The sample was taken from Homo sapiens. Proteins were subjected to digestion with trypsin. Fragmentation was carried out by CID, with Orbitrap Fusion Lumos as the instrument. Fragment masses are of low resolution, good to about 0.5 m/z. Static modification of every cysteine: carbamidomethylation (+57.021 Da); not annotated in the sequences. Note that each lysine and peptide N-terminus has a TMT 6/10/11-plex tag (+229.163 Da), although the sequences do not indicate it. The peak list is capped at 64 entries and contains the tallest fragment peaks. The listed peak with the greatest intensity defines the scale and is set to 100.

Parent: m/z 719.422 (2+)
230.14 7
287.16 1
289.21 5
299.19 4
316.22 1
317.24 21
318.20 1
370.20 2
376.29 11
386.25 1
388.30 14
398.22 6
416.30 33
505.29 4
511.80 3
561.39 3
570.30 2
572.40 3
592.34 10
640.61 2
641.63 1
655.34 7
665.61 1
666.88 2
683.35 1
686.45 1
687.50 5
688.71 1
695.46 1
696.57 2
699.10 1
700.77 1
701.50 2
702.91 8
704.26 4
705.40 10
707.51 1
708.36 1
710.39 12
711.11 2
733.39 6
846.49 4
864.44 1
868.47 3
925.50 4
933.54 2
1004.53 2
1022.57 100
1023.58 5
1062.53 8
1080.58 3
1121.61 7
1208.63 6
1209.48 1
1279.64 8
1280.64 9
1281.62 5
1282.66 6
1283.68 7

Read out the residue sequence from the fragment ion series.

Neutral precursor mass: 1436.829 Da, from m/z 719.422 at charge 2+.

y ions read from the C-terminal end; the starting point is water plus a proton (19.018):
y1 376.29: +357.27 = K(+229.16)
y2 505.29: +129.00 = E
y3 592.34: +87.05 = S
y4 705.40: +113.06 = L/I
y5 868.47: +163.07 = Y
y6 925.50: +57.03 = G
y7 1022.57: +97.07 = P
y8 1121.61: +99.04 = V
The last y ion falls 316.23 short of MH+, which corresponds to S with the terminal +229.16

Take a proton (1.007) as the start and read the b series from the N-terminus:
b1 317.24: +316.23 = S with the terminal +229.16
b2 416.30: +99.06 = V
b4 570.30: +154.00 = a gap consistent with G + P
b5 733.39: +163.09 = Y
b6 846.49: +113.10 = L/I
b7 933.54: +87.05 = S
b8 1062.53: +128.99 = E
Interval from the last b ion to the full peptide (MH+ less H2O): 357.30 = K(+229.16)

SVPGYLSEK, calculated mass 1436.828 Da, is the peptide that was matched. These steps cannot tell L from I.

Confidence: very strong, 99%
Ion assignments: a(1) 289.21, b(1) 317.24, y(1) 376.29, a(2) 388.30, b(2)-H2O 398.22, b(2) 416.30, y(2) 505.29, y(7)^2 511.80, y(8)^2 561.39, b(4) 570.30, y(3) 592.34, y(4)-H2O 687.50, y(4) 705.40, parent-H2O^2 710.39, b(5) 733.39, b(6) 846.49, y(5) 868.47, y(6) 925.50, b(7) 933.54, y(7) 1022.57, y(7)+i 1023.58, b(8) 1062.53, y(8) 1121.61